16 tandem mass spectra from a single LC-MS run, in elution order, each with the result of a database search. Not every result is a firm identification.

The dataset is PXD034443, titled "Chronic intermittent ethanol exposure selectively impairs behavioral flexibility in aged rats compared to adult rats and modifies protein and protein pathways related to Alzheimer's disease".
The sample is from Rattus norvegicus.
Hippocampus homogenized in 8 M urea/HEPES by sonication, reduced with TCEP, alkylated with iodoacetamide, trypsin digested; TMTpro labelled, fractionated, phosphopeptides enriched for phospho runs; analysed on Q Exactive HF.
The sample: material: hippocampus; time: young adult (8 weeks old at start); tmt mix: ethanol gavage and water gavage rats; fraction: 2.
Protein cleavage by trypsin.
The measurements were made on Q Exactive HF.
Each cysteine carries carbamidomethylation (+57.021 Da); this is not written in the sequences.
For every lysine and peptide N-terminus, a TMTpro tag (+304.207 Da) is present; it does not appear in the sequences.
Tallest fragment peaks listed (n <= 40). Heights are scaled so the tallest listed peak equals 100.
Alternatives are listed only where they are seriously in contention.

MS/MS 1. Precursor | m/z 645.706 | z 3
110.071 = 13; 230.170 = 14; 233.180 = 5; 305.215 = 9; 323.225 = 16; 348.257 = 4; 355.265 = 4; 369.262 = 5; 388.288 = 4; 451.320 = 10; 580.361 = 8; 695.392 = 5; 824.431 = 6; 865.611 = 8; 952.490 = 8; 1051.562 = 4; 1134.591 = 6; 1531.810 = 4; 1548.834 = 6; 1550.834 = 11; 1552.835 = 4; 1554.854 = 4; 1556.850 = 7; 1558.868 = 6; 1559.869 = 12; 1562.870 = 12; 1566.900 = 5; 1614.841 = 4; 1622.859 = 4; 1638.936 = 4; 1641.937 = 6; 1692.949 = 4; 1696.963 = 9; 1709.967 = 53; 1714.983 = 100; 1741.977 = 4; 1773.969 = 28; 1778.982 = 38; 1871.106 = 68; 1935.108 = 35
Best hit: KM(ox)VQEDEK
Confidence in the match: probable, 90%
Explained intensity: 17%
Backbone bonds with an ion: 7 of 7
Measured neutral mass: 1934.096 Da
Residues whose order the peaks leave open: none
Matched peaks: 305.215 -> intact tag, 369.262 -> b1^2, 451.320 -> y1, 580.361 -> y2, 695.392 -> y3, 824.431 -> y4, 952.490 -> y5, 1051.562 -> y6, 1134.591 -> y7-CH4SO, 1935.108 -> prec

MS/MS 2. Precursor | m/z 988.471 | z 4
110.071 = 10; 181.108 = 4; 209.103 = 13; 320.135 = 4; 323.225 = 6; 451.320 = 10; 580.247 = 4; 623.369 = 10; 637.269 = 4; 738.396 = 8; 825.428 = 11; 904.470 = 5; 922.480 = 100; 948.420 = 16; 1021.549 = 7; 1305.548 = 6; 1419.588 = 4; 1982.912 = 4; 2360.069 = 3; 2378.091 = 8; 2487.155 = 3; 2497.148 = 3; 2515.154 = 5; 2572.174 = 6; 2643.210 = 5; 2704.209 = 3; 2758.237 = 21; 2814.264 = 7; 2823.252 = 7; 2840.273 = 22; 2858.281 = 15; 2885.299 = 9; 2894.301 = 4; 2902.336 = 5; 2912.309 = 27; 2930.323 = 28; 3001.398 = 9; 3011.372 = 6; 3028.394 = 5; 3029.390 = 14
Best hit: HAEQNGPVDGQGDNPGTQAAEHGADTAVPSDGDK
Confidence in the match: probable, 90%
Explained intensity: 70%
Backbone bonds with an ion: 12 of 33
Measured neutral mass: 3949.855 Da
Residues whose order the peaks leave open: H1-V8, D9-E21, T26-A27, G32-D33
Matched peaks: 110.071 -> imm H, 451.320 -> y1, 623.369 -> y3, 738.396 -> y4, 825.428 -> y5, 904.470 -> y6-H2O, 922.480 -> y6, 1021.549 -> y7, 2360.069 -> b21-H2O, 2378.091 -> b21, 2487.155 -> a22, 2497.148 -> b22-H2O, 2515.154 -> b22, 2572.174 -> b23, 2643.210 -> b24, 2758.237 -> b25, 2814.264 -> y26, 2902.336 -> a27, 2912.309 -> b27-H2O, 2930.323 -> b27, 3001.398 -> a28, 3011.372 -> b28-H2O, 3029.390 -> b28

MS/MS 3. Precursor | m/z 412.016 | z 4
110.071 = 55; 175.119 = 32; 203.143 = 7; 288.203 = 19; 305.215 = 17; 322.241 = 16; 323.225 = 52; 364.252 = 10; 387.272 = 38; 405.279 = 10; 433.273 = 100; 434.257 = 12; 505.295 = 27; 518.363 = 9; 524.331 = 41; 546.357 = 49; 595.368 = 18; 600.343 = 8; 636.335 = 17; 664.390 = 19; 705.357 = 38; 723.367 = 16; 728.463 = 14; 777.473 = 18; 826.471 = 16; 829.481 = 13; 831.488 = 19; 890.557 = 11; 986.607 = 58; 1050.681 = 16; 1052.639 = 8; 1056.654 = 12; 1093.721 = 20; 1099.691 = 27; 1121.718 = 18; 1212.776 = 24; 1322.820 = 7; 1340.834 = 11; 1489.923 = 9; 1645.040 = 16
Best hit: QLLHEKIR
Confidence in the match: confident, 99%
Explained intensity: 45%
Backbone bonds with an ion: 5 of 7
Measured neutral mass: 1644.035 Da
Residues whose order the peaks leave open: H4-K6
Matched peaks: 110.071 -> imm H, 175.119 -> y1, 288.203 -> y2, 305.215 -> intact tag, 405.279 -> a1, 433.273 -> b1, 518.363 -> a2, 546.357 -> b2, 986.607 -> y5, 1099.691 -> y6, 1212.776 -> y7, 1645.040 -> prec

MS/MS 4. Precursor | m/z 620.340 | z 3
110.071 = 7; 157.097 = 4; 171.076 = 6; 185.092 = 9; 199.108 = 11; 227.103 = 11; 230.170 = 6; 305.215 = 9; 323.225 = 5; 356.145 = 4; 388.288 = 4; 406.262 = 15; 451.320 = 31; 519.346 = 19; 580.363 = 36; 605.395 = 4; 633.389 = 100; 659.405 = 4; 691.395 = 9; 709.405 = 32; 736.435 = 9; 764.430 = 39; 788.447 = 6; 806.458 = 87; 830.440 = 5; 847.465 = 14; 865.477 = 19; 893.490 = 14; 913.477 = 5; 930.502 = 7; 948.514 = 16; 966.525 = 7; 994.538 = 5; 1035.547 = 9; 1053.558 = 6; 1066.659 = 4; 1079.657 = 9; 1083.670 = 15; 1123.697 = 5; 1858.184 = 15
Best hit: TLNMTTSPEEK
Confidence in the match: confident, 99%
Explained intensity: 84%
Backbone bonds with an ion: 10 of 10
Measured neutral mass: 1857.998 Da
Residues whose order the peaks leave open: none
Matched peaks: 157.097 -> internal-SP-CO, 185.092 -> internal-SP, 199.108 -> internal-PE-CO, 227.103 -> internal-PE, 305.215 -> intact tag, 356.145 -> internal-PEE, 406.262 -> b1, 451.320 -> y1, 519.346 -> b2, 580.363 -> y2, 605.395 -> a3, 633.389 -> b3, 691.395 -> y3-H2O, 709.405 -> y3, 736.435 -> a4, 764.430 -> b4, 788.447 -> y4-H2O, 806.458 -> y4, 847.465 -> b5-H2O, 865.477 -> b5, 893.490 -> y5, 948.514 -> b6-H2O, 966.525 -> b6, 994.538 -> y6, 1035.547 -> b7-H2O, 1053.558 -> b7

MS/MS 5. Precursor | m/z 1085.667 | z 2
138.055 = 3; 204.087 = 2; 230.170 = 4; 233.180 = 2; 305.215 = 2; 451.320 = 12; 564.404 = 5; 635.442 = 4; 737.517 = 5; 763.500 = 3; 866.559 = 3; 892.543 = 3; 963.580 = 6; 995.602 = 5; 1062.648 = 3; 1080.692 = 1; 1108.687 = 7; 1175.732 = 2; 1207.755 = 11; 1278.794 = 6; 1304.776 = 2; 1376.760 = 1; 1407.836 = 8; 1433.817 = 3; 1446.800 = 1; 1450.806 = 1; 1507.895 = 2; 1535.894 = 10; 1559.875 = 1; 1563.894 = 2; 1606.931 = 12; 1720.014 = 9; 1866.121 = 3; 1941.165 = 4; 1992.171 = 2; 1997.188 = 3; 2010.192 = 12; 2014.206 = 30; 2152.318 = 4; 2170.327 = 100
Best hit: KEELVAEQALK
Confidence in the match: possible, 50%
Other candidates: KEELVAEQAIK - possible, 50%
Measured neutral mass: 2169.319 Da
Matched peaks for the first candidate: 305.215 -> intact tag, 451.320 -> y1, 564.404 -> y2, 635.442 -> y3, 737.517 -> b1, 763.500 -> y4, 866.559 -> b2, 892.543 -> y5, 963.580 -> y6, 995.602 -> b3, 1062.648 -> y7, 1080.692 -> a4, 1108.687 -> b4, 1175.732 -> y8, 1207.755 -> b5, 1278.794 -> b6, 1304.776 -> y9, 1407.836 -> b7, 1433.817 -> y10, 1507.895 -> a8, 1535.894 -> b8, 1606.931 -> b9, 1720.014 -> b10, 2170.327 -> prec

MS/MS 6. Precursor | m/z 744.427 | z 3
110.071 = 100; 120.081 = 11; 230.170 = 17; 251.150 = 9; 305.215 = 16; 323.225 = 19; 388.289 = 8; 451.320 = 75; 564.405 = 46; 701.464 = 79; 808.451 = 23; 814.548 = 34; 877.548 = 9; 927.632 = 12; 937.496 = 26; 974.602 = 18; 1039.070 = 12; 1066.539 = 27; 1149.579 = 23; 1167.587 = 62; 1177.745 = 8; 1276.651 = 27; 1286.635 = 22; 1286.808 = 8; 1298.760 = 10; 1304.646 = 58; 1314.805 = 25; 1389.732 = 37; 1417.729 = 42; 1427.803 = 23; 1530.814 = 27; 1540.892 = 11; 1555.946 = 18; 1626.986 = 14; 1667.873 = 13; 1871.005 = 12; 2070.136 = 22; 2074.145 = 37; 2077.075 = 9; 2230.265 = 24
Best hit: FQDIEETHLIHIK
Confidence in the match: confident, 99%
Explained intensity: 72%
Backbone bonds with an ion: 9 of 12
Measured neutral mass: 2230.259 Da
Residues whose order the peaks leave open: F1-I4
Matched peaks: 110.071 -> imm H, 120.081 -> imm F, 251.150 -> internal-HL, 305.215 -> intact tag, 451.320 -> y1, 564.405 -> y2, 701.464 -> y3, 808.451 -> b4, 814.548 -> y4, 927.632 -> y5, 937.496 -> b5, 1066.539 -> b6, 1149.579 -> b7-H2O, 1167.587 -> b7, 1276.651 -> a8, 1286.635 -> b8-H2O, 1304.646 -> b8, 1389.732 -> a9, 1417.729 -> b9, 1530.814 -> b10, 1667.873 -> b11

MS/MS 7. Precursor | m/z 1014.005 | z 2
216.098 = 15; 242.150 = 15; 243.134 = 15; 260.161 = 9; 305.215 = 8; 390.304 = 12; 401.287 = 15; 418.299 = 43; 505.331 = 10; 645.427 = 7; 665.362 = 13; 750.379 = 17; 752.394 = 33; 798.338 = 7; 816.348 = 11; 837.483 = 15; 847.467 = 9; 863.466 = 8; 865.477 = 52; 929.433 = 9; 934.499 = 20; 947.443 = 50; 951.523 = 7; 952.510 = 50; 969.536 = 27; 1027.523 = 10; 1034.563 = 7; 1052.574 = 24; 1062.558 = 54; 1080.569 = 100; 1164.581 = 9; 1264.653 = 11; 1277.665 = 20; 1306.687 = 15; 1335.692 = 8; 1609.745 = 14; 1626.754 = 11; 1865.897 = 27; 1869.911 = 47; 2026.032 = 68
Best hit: ISCSLSQPSAGSSGGSQL
Confidence in the match: confident, 99%
Explained intensity: 64%
Backbone bonds with an ion: 10 of 17
Measured neutral mass: 2025.995 Da
Residues whose order the peaks leave open: P8-S9, G11-S16, Q17-L18
Matched peaks: 216.098 -> internal-SQ, 242.150 -> y2-H2O, 243.134 -> y2-NH3, 260.161 -> y2, 305.215 -> intact tag, 390.304 -> a1, 418.299 -> b1, 505.331 -> b2, 665.362 -> b3, 752.394 -> b4, 837.483 -> a5, 847.467 -> b5-H2O, 865.477 -> b5, 929.433 -> y11-H2O, 934.499 -> b6-H2O, 947.443 -> y11, 952.510 -> b6, 1052.574 -> a7, 1062.558 -> b7-H2O, 1080.569 -> b7, 1264.653 -> b9, 1335.692 -> b10

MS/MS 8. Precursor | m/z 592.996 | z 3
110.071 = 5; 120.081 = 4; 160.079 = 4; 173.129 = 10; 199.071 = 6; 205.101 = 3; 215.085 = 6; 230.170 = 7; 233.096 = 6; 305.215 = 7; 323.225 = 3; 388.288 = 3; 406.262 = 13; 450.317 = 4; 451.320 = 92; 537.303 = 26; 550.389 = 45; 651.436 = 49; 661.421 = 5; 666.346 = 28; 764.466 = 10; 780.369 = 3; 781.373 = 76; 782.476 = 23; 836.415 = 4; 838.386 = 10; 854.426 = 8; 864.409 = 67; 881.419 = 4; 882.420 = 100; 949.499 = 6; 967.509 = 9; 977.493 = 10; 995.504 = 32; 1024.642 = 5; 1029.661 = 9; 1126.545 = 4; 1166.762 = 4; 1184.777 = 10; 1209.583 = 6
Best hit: TMEDTLMTVK
Confidence in the match: confident, 99%
Explained intensity: 85%
Backbone bonds with an ion: 9 of 9
Measured neutral mass: 1775.966 Da
Residues whose order the peaks leave open: none
Matched peaks: 205.101 -> internal-MT-CO, 215.085 -> internal-MT-H2O, 233.096 -> internal-MT, 305.215 -> intact tag, 406.262 -> b1, 451.320 -> y1, 537.303 -> b2, 550.389 -> y2, 651.436 -> y3, 666.346 -> b3, 764.466 -> y4-H2O, 781.373 -> b4, 782.476 -> y4, 854.426 -> a5, 864.409 -> b5-H2O, 882.420 -> b5, 967.509 -> a6, 977.493 -> b6-H2O, 995.504 -> b6, 1126.545 -> b7, 1209.583 -> b8-H2O

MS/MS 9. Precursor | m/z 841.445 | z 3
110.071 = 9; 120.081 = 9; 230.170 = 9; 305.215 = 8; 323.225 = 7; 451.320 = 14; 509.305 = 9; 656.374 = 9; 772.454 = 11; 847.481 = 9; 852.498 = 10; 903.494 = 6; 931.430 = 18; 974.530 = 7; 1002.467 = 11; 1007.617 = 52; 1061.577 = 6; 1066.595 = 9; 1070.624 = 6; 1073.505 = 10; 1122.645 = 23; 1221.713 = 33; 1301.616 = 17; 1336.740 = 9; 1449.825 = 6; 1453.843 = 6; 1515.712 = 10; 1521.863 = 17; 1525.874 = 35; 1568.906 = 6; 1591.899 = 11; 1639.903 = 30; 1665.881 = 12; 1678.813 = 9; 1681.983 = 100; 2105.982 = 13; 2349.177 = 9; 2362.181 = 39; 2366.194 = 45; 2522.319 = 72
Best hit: GFFCDAALDVDGETLRK
Confidence in the match: confident, 99%
Explained intensity: 44%
Backbone bonds with an ion: 10 of 16
Measured neutral mass: 2521.313 Da
Residues whose order the peaks leave open: G1-F2, C4-D5, G12-R16
Matched peaks: 120.081 -> imm F, 305.215 -> intact tag, 451.320 -> y1, 509.305 -> b2, 656.374 -> b3, 931.430 -> b5, 1002.467 -> b6, 1007.617 -> y6, 1073.505 -> b7, 1122.645 -> y7, 1221.713 -> y8, 1301.616 -> b9, 1336.740 -> y9, 1449.825 -> y10, 1515.712 -> b11, 1591.899 -> y12, 2522.319 -> prec

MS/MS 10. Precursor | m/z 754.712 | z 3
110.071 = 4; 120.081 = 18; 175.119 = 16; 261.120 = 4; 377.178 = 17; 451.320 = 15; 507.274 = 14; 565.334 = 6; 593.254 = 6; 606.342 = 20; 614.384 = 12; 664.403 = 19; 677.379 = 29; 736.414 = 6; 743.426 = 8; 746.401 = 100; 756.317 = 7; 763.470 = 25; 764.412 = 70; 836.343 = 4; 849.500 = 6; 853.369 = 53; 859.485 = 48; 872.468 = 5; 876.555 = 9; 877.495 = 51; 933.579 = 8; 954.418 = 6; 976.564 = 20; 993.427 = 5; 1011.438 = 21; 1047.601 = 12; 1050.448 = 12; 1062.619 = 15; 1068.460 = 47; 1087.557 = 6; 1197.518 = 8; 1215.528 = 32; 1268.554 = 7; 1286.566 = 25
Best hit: SDVASLVAFGGTPYTDSDR
Confidence in the match: confident, 99%
Explained intensity: 83%
Backbone bonds with an ion: 15 of 18
Measured neutral mass: 2261.114 Da
Residues whose order the peaks leave open: S1-D2, T15-D16, S17-D18
Matched peaks: 120.081 -> imm F, 175.119 -> y1, 377.178 -> y3, 507.274 -> b2, 593.254 -> y5, 606.342 -> b3, 677.379 -> b4, 736.414 -> a5, 746.401 -> b5-H2O, 756.317 -> y6, 764.412 -> b5, 836.343 -> y7-NH3, 849.500 -> a6, 853.369 -> y7, 859.485 -> b6-H2O, 877.495 -> b6, 954.418 -> y8, 976.564 -> b7, 993.427 -> y9-H2O, 1011.438 -> y9, 1047.601 -> b8, 1050.448 -> y10-H2O, 1068.460 -> y10, 1197.518 -> y11-H2O, 1215.528 -> y11, 1268.554 -> y12-H2O, 1286.566 -> y12
Probable co-eluting peptide: M(ox)IVVLGEIGGTEEYK, charge 3, m/z 754.76; its peaks: 451.320 -> y1, 565.334 -> b2, 614.384 -> y2, 664.403 -> b3, 743.426 -> y3, 763.470 -> b4, 872.468 -> y4, 876.555 -> b5, 933.579 -> b6, 1062.619 -> b7, 1087.557 -> y7

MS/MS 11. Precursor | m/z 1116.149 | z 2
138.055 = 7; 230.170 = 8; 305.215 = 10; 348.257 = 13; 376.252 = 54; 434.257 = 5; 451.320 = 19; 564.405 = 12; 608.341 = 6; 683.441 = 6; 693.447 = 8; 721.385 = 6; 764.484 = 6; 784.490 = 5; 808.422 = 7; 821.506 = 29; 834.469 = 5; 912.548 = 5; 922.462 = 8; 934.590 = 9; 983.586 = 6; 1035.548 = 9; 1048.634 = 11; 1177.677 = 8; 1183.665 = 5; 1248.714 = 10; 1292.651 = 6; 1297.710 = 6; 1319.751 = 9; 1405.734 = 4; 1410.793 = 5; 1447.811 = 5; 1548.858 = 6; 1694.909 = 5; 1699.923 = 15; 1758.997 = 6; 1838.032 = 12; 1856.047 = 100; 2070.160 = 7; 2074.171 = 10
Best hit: APPLTQAAENIGAELK
Confidence in the match: confident, 99%
Explained intensity: 78%
Backbone bonds with an ion: 14 of 15
Measured neutral mass: 2230.283 Da
Residues whose order the peaks leave open: P3-L4
Matched peaks: 305.215 -> intact tag, 348.257 -> a1, 376.252 -> b1, 451.320 -> y1, 564.405 -> y2, 608.341 -> internal-PPLTQA, 683.441 -> b4, 693.447 -> y3, 764.484 -> y4, 784.490 -> b5, 821.506 -> y5, 912.548 -> b6, 934.590 -> y6, 983.586 -> b7, 1048.634 -> y7, 1177.677 -> y8, 1183.665 -> b9, 1248.714 -> y9, 1297.710 -> b10, 1319.751 -> y10, 1410.793 -> b11, 1447.811 -> y11, 1548.858 -> y12, 1758.997 -> y14, 1838.032 -> y15-H2O, 1856.047 -> y15

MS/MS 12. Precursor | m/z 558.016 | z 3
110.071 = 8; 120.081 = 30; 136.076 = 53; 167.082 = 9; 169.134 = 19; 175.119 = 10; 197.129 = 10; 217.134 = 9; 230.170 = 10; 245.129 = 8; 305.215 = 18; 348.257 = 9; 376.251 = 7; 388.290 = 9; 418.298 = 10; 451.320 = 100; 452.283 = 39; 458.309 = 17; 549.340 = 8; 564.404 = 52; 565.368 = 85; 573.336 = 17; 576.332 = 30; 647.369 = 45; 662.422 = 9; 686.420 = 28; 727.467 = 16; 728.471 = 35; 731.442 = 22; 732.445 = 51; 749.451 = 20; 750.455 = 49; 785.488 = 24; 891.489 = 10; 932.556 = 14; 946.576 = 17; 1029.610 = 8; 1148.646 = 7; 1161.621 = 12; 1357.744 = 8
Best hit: FLPSPVYLK
Confidence in the match: confident, 99%
Explained intensity: 50%
Backbone bonds with an ion: 7 of 8
Measured neutral mass: 1671.026 Da
Residues whose order the peaks leave open: P5-V6
Matched peaks: 120.081 -> imm F, 136.076 -> imm Y, 169.134 -> internal-PV-CO, 197.129 -> internal-PV, 305.215 -> intact tag, 451.320 -> y1, 452.283 -> b1, 564.404 -> y2, 565.368 -> b2, 662.422 -> b3, 727.467 -> y3, 731.442 -> b4-H2O, 749.451 -> b4

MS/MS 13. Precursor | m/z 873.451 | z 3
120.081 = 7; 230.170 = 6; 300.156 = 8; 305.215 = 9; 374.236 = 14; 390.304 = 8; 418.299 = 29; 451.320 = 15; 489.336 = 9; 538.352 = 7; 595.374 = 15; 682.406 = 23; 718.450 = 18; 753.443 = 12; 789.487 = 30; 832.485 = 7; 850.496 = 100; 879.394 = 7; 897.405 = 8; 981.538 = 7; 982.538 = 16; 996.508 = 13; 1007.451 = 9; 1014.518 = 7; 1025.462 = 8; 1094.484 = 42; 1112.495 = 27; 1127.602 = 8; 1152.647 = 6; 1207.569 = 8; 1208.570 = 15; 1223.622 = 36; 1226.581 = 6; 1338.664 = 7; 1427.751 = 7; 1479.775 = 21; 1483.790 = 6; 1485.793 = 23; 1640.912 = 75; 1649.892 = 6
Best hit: S(ph)PPSGSQSLLEGIMPASGSK
Confidence in the match: likely, 80%
Other candidates: SPPS(ph)GSQSLLEGIMPASGSK - unlikely, 15%
Measured neutral mass: 2617.331 Da
Matched peaks for the first candidate: 300.156 -> internal-LEG, 305.215 -> intact tag, 451.320 -> y1, 538.352 -> y2, 595.374 -> y3, 682.406 -> y4, 753.443 -> y5, 832.485 -> y6-H2O, 850.496 -> y6, 879.394 -> b6-H2O, 897.405 -> b6, 981.538 -> y7, 1007.451 -> b7-H2O, 1014.518 -> b8-H3PO4, 1025.462 -> b7, 1094.484 -> b8-H2O, 1112.495 -> b8, 1127.602 -> b9-H3PO4, 1207.569 -> b9-H2O, 1338.664 -> b10

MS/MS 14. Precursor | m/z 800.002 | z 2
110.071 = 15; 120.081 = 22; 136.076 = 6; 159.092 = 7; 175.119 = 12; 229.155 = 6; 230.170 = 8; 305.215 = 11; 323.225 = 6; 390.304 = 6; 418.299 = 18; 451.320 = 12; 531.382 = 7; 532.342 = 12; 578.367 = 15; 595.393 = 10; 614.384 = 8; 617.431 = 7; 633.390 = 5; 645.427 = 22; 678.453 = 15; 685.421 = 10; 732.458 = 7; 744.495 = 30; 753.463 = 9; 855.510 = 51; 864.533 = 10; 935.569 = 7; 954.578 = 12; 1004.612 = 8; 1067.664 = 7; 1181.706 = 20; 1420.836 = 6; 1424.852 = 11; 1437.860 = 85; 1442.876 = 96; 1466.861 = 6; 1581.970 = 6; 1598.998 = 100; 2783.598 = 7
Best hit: LNLVPYPPLLR
Confidence in the match: confident, 99%
Explained intensity: 48%
Backbone bonds with an ion: 6 of 10
Measured neutral mass: 1597.989 Da
Residues whose order the peaks leave open: P5-Y6, P7-L10
Matched peaks: 136.076 -> imm Y, 175.119 -> y1, 305.215 -> intact tag, 390.304 -> a1, 418.299 -> b1, 532.342 -> b2, 578.367 -> y5-NH3, 595.393 -> y5, 617.431 -> a3, 645.427 -> b3, 744.495 -> b4, 855.510 -> y7, 954.578 -> y8, 1004.612 -> b6, 1067.664 -> y9, 1181.706 -> y10, 1598.998 -> prec

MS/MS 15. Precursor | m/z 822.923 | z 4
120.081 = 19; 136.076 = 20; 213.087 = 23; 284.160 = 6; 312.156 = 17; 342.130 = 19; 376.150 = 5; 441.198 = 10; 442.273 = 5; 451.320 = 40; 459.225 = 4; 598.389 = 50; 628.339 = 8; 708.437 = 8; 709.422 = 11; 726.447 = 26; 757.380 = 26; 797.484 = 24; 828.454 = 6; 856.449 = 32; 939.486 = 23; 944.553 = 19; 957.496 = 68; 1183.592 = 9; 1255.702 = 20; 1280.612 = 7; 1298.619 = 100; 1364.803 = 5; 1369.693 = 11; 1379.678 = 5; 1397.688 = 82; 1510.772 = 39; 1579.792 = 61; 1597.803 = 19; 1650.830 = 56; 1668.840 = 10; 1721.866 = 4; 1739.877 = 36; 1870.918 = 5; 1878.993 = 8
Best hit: HGEEVTPEDVLSAAMYPDVFAQFK
Confidence in the match: confident, 99%
Explained intensity: 98%
Backbone bonds with an ion: 19 of 23
Measured neutral mass: 3287.663 Da
Residues whose order the peaks leave open: G2-E3, P7-E8, P17-V19
Matched peaks: 120.081 -> imm F, 136.076 -> imm Y, 213.087 -> internal-PD, 312.156 -> internal-PDV, 342.130 -> internal-PED, 376.150 -> internal-YPD, 441.198 -> internal-PEDV, 442.273 -> b1, 451.320 -> y1, 459.225 -> internal-PDVF, 598.389 -> y2, 628.339 -> b3, 708.437 -> y3-H2O, 709.422 -> y3-NH3, 726.447 -> y3, 757.380 -> b4, 797.484 -> y4, 828.454 -> a5, 856.449 -> b5, 939.486 -> b6-H2O, 944.553 -> y5, 957.496 -> b6, 1183.592 -> b8, 1255.702 -> y8, 1280.612 -> b9-H2O, 1298.619 -> b9, 1369.693 -> a10, 1379.678 -> b10-H2O, 1397.688 -> b10, 1510.772 -> b11, 1579.792 -> b12-H2O, 1597.803 -> b12, 1650.830 -> b13-H2O, 1668.840 -> b13, 1721.866 -> b14-H2O, 1739.877 -> b14, 1870.918 -> b15

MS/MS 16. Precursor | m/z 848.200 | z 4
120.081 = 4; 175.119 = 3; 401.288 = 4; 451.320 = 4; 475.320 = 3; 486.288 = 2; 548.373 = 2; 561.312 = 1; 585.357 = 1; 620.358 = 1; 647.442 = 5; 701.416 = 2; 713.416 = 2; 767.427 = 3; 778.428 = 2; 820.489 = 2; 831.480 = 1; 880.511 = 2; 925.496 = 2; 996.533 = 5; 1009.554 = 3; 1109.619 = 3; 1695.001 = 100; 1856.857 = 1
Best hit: DLSFLESDCDEQLLITVAFNQPVK
Confidence in the match: probable, 90%
Explained intensity: 14%
Backbone bonds with an ion: 7 of 23
Measured neutral mass: 3388.771 Da
Residues whose order the peaks leave open: D1-S3, S7-L13, L14-Q21, P22-V23
Matched peaks: 120.081 -> imm F, 451.320 -> y1, 620.358 -> b3, 647.442 -> y3, 767.427 -> b4, 880.511 -> b5, 1009.554 -> b6, 1856.857 -> b13